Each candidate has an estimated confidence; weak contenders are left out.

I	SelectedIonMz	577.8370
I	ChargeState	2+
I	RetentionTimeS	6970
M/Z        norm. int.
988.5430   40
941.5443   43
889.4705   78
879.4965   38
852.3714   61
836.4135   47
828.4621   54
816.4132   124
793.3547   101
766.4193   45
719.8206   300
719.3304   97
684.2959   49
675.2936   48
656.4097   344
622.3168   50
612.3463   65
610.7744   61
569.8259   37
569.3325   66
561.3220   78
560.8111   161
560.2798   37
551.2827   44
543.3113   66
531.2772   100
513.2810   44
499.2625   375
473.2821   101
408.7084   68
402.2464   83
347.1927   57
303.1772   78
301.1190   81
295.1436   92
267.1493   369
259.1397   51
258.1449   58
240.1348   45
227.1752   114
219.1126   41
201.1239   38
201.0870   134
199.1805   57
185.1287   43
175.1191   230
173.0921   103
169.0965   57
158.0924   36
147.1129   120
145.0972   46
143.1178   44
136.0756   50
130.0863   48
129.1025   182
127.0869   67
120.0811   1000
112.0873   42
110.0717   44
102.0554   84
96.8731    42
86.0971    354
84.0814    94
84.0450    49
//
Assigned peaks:
ion	m/z
y1+ +R	175.1191
y6+	656.4097
y8+ +GD	828.4621
y9+ +L	941.5443
b4+	499.2625
b5+ +L	612.3463
b7+ +PG	766.4193
b8+ +L	879.4965
y1-NH3+	158.0924
y2-NH3+	259.1397
immonium L/I	86.0971
immonium R-NH3	112.0873
Peptide matches:
1. [Carbamidomethyl]-RLGDLPGLTR | 0.75

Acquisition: Conditions of this sample: organism: Synechococcus; treatment: cyanophage infection. Enzymatic digestion was performed using trypsin. The instrument in this experiment was Q Exactive; ions were fragmented by HCD.